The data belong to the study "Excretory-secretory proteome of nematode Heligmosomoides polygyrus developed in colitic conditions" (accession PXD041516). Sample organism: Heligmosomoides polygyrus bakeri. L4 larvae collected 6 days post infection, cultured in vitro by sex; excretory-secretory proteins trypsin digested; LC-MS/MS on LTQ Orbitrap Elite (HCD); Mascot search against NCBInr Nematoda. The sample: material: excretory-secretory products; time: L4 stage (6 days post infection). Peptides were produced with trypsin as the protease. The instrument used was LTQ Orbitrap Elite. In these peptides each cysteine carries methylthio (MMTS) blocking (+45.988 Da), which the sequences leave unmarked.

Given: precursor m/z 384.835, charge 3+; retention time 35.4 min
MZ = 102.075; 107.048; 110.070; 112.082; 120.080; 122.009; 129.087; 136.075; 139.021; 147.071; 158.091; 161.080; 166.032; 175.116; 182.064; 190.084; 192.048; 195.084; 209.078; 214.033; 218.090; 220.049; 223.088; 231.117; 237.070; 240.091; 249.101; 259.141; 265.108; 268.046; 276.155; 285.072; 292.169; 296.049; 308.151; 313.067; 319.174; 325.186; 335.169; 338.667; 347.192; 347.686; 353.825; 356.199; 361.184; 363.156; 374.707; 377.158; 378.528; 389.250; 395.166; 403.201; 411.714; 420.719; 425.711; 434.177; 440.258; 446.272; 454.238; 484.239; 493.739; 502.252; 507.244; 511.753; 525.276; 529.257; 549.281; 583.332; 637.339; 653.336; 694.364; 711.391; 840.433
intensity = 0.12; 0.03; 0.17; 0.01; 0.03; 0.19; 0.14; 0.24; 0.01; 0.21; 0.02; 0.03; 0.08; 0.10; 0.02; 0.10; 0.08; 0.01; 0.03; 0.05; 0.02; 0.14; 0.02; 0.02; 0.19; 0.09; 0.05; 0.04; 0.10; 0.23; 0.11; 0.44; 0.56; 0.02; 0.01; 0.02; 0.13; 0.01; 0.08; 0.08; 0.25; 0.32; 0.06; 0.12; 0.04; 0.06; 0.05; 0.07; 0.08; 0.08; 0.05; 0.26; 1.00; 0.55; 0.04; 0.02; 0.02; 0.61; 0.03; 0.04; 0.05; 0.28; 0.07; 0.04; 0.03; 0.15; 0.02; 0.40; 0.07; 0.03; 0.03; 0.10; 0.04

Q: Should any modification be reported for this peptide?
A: No modification to report.

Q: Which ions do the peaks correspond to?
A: 389.250 -> y3+, 446.272 -> y4+, 583.332 -> y5+, 292.169 -> y5++, 711.391 -> y6+, 356.199 -> y6++, 840.433 -> y7+, 420.719 -> y7++, 502.252 -> y8++, 335.169 -> y8+++, 313.067 -> b2+, 158.091 -> y1-NH3+, 259.141 -> y2-NH3+, 694.364 -> y6-NH3+, 347.192 -> y6-H2O++, 347.686 -> y6-NH3++, 411.714 -> y7-H2O++, 493.739 -> y8-NH3++, 122.009 -> a1+, 285.072 -> a2+, 377.158 -> internal-EQH-H2O, 395.166 -> internal-EQH, 110.070 -> imm. H, 136.075 -> imm. Y

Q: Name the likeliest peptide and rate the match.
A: CYEQHGLTR
Confidence in the match: confident, 99%
Competing matches: none close